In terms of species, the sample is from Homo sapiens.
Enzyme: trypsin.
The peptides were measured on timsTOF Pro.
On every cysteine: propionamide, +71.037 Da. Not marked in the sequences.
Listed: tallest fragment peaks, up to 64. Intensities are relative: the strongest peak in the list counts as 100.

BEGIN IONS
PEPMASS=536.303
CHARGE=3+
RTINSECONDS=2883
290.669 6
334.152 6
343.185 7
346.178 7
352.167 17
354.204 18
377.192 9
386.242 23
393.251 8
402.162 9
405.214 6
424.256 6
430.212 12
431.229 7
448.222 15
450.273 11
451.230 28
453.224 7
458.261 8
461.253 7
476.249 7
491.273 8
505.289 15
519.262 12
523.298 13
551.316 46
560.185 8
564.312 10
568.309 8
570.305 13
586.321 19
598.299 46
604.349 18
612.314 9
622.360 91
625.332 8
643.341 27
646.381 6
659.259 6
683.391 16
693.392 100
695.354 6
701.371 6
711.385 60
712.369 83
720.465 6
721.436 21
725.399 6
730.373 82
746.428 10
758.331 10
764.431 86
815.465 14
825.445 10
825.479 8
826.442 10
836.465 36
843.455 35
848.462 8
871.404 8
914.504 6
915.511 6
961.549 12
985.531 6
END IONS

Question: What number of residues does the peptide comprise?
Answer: 17 residues long.

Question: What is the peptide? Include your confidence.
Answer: KTVEGAGSIAAATGFVK (0.99)

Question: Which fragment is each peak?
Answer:
| m/z | ion |
|---|---|
| 393.251 | y3+ |
| 450.273 | y4+ |
| 551.316 | y5+ |
| 622.360 | y6+ |
| 693.392 | y7+ |
| 764.431 | y8+ |
| 458.261 | b4+ |
| 586.321 | b6+ |
| 643.341 | b7+ |
| 730.373 | b8+ |
| 843.455 | b9+ |
| 914.504 | b10+ |
| 985.531 | b11+ |
| 604.349 | y6-H2O+ |
| 746.428 | y8-H2O+ |
| 568.309 | b6-H2O+ |
| 625.332 | b7-H2O+ |
| 712.369 | b8-H2O+ |
| 825.445 | b9-H2O+ |
| 570.305 | b13-H2O++ |
| 815.465 | a9+ |
| 405.214 | int TGFV |
| 826.442 | b9-H2O+ isotope |
| 915.511 | b10+ isotope |

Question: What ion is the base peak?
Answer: Peak m/z 693.392 -> y7+: the last 7 residues (AATGFVK), charge 1+.

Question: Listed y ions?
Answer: y3, y4, y5, y6, y7 and y8.

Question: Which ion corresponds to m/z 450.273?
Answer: The annotation at m/z 450.273 is y4+, which stands for the last 4 residues (GFVK), charge 1+.